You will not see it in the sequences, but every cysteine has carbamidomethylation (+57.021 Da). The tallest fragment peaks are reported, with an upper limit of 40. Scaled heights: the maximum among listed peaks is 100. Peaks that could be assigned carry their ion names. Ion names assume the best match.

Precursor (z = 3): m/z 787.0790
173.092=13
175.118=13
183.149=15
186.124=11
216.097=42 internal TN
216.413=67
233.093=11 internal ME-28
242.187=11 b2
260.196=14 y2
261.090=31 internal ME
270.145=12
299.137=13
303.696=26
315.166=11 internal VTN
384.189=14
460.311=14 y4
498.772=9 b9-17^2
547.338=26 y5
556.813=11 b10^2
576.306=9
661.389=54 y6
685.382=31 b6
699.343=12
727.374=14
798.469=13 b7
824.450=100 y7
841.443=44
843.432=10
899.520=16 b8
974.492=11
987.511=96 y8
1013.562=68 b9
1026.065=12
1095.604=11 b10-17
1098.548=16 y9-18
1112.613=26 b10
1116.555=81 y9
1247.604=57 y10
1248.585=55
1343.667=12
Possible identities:
1. LKVTNEITNVMEYYNSSLIK	firm
Modified residues: none | Monoisotopic mass: 2358.2141 Da | Mass error: +0.5 ppm | Matched intensity: 67% | Backbone bonds with an ion: 13 of 19 | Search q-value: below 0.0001 | Species: Streptococcus mutans

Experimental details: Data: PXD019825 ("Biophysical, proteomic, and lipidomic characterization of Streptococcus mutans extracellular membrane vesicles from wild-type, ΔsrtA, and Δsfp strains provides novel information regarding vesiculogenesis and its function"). The material is from Streptococcus mutans serotype C. Experimental condition: material: cytoplasmic membrane; medium: Terleckyj defined medium; genotype: srtA deletion. The protease used was trypsin. Source instrument: Q Exactive HF.